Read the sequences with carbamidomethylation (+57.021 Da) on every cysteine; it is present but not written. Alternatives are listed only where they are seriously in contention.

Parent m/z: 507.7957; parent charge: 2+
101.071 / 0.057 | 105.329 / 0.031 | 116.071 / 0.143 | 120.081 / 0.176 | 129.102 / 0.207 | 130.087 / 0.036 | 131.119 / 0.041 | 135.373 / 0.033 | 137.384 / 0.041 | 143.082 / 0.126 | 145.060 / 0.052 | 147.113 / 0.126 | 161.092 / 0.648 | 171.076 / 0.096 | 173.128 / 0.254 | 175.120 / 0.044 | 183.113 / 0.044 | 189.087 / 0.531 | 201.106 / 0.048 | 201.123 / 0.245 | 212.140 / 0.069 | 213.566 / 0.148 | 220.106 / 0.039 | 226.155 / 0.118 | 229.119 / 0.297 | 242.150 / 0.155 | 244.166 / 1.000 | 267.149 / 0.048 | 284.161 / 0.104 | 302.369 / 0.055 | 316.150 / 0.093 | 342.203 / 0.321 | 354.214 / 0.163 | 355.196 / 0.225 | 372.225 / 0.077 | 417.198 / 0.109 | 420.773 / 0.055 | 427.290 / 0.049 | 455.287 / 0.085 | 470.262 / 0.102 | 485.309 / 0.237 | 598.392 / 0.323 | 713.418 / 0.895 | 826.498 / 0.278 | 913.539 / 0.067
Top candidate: TSIDILQPK
Certainty: near certain, 99%
Other possibilities: none found
Molecular formula: C45H79N11O15; Theoretical neutral mass: 1013.5757 Da; Error: +1.1 ppm; Share of listed intensity explained: 85%; From protein: Non-selective voltage-gated ion channel 2 (POR2, P40478); Protein positions: 125-133; Protein's organism: Saccharomyces cerevisiae; Precursor neutral mass: 1013.577 Da; Order not shown by the fragments: none
Peak assignments: 101.071 [immonium Q], 129.102 [y1-H2O], 130.087 [y1-NH3], 147.113 [y1], 161.092 [a2], 171.076 [b2-H2O], 173.128 [SI-CO internal], 183.113 [SI-H2O internal], 189.087 [b2], 201.123 [SI internal], 226.155 [y2-H2O], 229.119 [ID internal], 242.150 [LQ internal], 244.166 [y2], 284.161 [b3-H2O], 316.150 [SID internal], 342.203 [IDI internal], 354.214 [y3-H2O], 355.196 [y3-NH3], 372.225 [y3], 417.198 [b4], 455.287 [IDIL internal], 470.262 [DILQ internal], 485.309 [y4], 598.392 [y5], 713.418 [y6], 826.498 [y7], 913.539 [y8]

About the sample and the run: Material from Saccharomyces cerevisiae was analysed. Sample conditions: material: isolated mitochondria; extract: digitonin-solubilised protein complexes, blue native gel slice; fraction: gel slice 113. Digested with trypsin. Run on Orbitrap Exploris 480.